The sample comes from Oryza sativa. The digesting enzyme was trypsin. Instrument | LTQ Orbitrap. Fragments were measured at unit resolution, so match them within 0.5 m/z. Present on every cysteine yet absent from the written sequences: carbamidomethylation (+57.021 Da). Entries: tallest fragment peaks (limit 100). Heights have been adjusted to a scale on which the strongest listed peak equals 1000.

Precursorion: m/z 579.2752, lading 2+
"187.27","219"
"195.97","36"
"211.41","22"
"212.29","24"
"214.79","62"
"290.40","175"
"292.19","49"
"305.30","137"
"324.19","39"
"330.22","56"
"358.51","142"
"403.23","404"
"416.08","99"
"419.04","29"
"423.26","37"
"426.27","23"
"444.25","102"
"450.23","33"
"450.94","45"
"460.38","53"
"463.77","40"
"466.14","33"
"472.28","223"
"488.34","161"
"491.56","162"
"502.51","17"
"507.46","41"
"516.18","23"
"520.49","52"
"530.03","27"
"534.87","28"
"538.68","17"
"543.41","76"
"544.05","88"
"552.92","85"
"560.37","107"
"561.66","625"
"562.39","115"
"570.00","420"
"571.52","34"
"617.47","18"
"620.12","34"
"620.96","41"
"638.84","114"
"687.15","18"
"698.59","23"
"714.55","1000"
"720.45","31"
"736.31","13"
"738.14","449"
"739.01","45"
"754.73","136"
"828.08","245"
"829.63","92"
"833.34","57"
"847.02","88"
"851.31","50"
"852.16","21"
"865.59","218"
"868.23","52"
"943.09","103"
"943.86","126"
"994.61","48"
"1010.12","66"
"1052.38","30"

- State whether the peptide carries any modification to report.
  No.

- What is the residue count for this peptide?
  Peptide length = 10 residues.

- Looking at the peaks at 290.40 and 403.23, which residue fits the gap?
  Spacing 112.83 -> leucine or isoleucine (L/I), residue mass 113.08.

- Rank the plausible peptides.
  {"DVDNPDVIDR": "99%"}

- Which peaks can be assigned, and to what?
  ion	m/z
y6	714.55
p-H2O(2+)	570.00
y3	403.23
y8(2+)	472.28
a2	187.27
y2	290.40
b4	444.25
a4	416.08
b3	330.22
b8-NH3	851.31
b4-H2O	426.27
b8-NH3 isotope	852.16
y4	502.51

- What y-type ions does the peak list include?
  y2, y3, y4, y6 and y8.